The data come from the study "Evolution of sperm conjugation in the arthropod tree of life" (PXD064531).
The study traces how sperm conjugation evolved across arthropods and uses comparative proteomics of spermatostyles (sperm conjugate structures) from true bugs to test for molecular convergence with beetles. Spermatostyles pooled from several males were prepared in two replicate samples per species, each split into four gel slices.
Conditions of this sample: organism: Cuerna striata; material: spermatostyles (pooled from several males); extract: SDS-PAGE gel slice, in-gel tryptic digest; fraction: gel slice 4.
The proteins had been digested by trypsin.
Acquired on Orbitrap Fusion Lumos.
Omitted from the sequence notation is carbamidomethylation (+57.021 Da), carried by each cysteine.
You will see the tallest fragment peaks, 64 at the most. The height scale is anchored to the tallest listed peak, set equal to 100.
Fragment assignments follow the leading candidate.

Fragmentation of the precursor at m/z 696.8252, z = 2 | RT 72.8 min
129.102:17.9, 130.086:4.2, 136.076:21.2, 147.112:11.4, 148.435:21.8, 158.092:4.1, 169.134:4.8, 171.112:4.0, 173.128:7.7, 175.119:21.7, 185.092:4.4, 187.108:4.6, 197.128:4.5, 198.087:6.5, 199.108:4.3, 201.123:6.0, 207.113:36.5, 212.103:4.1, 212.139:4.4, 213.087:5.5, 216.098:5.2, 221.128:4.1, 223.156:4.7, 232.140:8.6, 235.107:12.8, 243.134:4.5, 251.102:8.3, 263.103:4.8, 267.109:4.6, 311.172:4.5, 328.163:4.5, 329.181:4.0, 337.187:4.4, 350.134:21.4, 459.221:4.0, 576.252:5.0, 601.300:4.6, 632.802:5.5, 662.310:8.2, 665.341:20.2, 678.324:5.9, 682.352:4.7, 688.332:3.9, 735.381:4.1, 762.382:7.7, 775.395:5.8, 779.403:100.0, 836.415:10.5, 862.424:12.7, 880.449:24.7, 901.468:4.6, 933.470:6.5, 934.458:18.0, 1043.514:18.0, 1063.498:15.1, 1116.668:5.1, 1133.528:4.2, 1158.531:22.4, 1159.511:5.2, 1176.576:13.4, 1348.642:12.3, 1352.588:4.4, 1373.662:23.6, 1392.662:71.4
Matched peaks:
136.076	Imm-Y
158.092	y1-NH3
175.119	y1
207.113	a2
235.107	b2
350.134	b3
682.352	y6
762.382	y7-NH3
779.403	y7
880.449	y8
1043.514	y9
1158.531	y10
Ranking: {"SFDYTPTFSATR": "secure"}
Precursor error: +0.1 ppm | Share of listed intensity explained: 39% | Backbone bonds with an ion: 6 of 11 | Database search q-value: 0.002